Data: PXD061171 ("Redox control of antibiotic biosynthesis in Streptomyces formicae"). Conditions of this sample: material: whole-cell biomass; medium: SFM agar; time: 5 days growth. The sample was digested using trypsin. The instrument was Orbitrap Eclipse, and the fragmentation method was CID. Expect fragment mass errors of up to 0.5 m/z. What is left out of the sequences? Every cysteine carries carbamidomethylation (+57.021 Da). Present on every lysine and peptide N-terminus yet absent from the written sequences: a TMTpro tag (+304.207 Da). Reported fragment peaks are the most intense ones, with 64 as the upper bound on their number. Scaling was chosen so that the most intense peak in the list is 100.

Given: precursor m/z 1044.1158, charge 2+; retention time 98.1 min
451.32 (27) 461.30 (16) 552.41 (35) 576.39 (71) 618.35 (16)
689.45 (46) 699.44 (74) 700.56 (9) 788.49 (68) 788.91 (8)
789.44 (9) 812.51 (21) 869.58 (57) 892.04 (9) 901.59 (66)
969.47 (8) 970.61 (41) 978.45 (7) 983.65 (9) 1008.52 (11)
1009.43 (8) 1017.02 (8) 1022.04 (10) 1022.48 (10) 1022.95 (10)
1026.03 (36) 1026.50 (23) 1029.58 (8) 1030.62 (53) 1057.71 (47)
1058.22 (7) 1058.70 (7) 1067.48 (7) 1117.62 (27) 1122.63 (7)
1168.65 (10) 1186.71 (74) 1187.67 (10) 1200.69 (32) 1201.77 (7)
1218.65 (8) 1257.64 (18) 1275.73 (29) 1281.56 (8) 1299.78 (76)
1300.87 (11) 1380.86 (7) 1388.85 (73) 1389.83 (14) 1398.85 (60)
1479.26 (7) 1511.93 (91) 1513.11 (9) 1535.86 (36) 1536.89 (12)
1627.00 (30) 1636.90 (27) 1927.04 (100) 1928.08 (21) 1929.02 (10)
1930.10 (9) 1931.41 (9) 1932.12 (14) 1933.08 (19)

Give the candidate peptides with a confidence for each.
#1 GVDIVIESTGIFTK, 99%

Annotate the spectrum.
1511.93 [y11] | 1299.78 [y9] | 699.44 [y3] | 1186.71 [y8] | 1388.85 [b11] | 576.39 [b3] | 788.49 [b5] | 901.59 [b6] | 1398.85 [y10] | 869.58 [y5] | 1030.62 [b7] | 1057.71 [y7] | 689.45 [b4] | 970.61 [y6] | 1535.86 [b12] | 552.41 [y2] | 1200.69 [b9-H2O] | 1627.00 [y12] | 1275.73 [b10] | 451.32 [y1] | 1636.90 [b13] | 1117.62 [b8] | 812.51 [y4] | 1257.64 [b10-H2O] | 461.30 [b2] | 1389.83 [b11 isotope] | 1536.89 [b12 isotope] | 1300.87 [y9 isotope] | 1168.65 [y8-H2O] | 1187.67 [y8 isotope] | 700.56 [y3 isotope] | 1513.11 [y11 isotope] | 1218.65 [b9] | 1201.77 [b9-H2O isotope] | 1380.86 [y10-H2O]

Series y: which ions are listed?
y1, y2, y3, y4, y5, y6, y7, y8, y9, y10, y11 and y12.

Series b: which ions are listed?
b2, b3, b4, b5, b6, b7, b8, b9, b10, b11, b12 and b13.

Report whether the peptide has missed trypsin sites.
No missed sites.

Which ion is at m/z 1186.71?
m/z 1186.71 is due to y8, that is, the last 8 residues (ESTGIFTK), charge 1+.